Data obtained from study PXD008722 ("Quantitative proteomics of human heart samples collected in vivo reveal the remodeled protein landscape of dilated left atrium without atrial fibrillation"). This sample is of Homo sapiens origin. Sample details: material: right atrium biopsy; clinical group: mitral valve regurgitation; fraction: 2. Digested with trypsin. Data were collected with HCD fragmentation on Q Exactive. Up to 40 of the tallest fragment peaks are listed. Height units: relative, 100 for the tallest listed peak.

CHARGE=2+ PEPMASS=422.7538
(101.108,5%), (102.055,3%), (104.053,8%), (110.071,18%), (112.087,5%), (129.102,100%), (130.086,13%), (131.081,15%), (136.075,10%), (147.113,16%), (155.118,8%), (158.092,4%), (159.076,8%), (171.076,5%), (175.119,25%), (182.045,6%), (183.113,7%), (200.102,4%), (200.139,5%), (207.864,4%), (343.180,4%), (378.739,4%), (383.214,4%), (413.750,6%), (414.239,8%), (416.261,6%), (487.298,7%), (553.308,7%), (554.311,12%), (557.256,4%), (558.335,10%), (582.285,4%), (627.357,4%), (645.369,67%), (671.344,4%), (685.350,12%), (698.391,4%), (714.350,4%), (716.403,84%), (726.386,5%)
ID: KASAAQLR
Probability: 0.99
Modified residues: none; Elemental formula: C35H65N13O11; Monoisotopic mass: 843.4926 Da; Precursor mass error: +0.5 ppm; Bond coverage: 6 of 7; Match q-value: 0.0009; Order not shown by the fragments: Q6-L7
Ion assignments: 175.119 is y1 | 416.261 is y3 | 487.298 is y4 | 558.335 is y5 | 645.369 is y6 | 716.403 is y7 | 200.139 is b2 | 158.092 is y1-NH3 | 627.357 is y6-H2O | 698.391 is y7-H2O | 183.113 is b2-NH3 | 101.108 is a1 | 413.750 is parent-H2O++ | 414.239 is parent-NH3++ | 131.081 is internal AS-CO | 159.076 is internal AS | 200.102 is internal AQ | 112.087 is immonium R-NH3